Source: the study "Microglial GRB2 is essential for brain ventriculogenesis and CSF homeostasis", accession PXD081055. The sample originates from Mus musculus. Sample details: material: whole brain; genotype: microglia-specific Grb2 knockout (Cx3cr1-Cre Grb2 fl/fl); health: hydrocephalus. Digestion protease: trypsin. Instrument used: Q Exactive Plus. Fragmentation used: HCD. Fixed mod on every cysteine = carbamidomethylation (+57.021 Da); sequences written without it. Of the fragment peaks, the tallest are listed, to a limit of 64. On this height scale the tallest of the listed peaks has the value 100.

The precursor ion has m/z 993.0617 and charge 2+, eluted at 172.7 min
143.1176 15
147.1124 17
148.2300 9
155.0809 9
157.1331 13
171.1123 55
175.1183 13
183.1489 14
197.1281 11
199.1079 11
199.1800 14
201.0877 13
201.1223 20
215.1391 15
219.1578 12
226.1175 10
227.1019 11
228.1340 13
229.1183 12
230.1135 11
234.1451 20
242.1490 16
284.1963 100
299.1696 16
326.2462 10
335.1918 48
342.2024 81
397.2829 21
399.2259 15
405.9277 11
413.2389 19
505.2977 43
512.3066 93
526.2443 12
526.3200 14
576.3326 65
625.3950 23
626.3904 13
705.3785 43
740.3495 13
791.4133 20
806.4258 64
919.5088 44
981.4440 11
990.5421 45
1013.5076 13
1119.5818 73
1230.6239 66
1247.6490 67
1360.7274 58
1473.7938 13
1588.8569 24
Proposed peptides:
- AVILDLLQEALTEAGLTSK: high
Mods: none
Formula: C88H153N21O30
Precursor error: -0.2 ppm
Share of listed intensity explained: 79%
Species: Mus musculus
Fragment matches:
* 143.12 = a2
* 147.11 = y1
* 171.11 = b2
* 197.13 = int LT-H2O
* 201.09 = int EA
* 201.12 = int LD-CO
* 215.14 = int LT
* 229.12 = int LD
* 234.15 = y2
* 242.15 = int LQ
* 284.20 = b3
* 335.19 = y3
* 342.20 = int ILD
* 397.28 = b4
* 505.30 = y5
* 512.31 = b5
* 576.33 = y6
* 625.40 = b6
* 705.38 = y7
* 806.43 = y8
* 919.51 = y9
* 990.54 = y10
* 1119.58 = y11
* 1230.62 = y12-NH3
* 1247.65 = y12
* 1360.73 = y13
* 1473.79 = y14
* 1588.86 = y15